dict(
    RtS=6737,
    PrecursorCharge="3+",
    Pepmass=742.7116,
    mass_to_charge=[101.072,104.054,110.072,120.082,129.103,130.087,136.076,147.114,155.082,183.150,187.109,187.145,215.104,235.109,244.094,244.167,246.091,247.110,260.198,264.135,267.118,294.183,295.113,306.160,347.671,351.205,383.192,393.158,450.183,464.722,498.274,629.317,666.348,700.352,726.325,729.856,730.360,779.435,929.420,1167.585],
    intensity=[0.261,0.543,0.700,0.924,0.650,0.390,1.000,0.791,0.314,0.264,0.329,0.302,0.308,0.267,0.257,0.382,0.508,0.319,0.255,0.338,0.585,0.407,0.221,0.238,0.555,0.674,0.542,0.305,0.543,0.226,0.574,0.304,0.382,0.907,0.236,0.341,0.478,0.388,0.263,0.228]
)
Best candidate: QYVSPHAYLSSDVIDQYIK [90%]
Chemical formula: C102H152N24O32 | Calculated mass: 2225.1004 Da | Matched intensity: 41% | From protein: Mitochondrial thiamine pyrophosphate carrier 1 (CAALFM_C107820WA, Q5A7A9) | Residues: 180-198 | Organism: Candida albicans | Neutral mass: 2225.113 Da
Peak identities:
101.072	a1+
110.072	Imm-H
129.103	y1-H2O+
130.087	y1-NH3+
136.076	Imm-Y
147.114	y1+
260.198	y2+
264.135	a2+
306.160	PHA internal
347.671	b6-H2O++
383.192	b7-H2O++
464.722	b8-H2O++
666.348	y5+
779.435	y6+
929.420	b8-NH3+
1167.585	y10+

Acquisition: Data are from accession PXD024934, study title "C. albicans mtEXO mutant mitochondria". The sample was prepared from Candida albicans. Sample conditions: material: isolated mitochondria; extract: FASP trypsin digest. For digestion, trypsin was used. Instrument: LTQ Orbitrap Elite, HCD.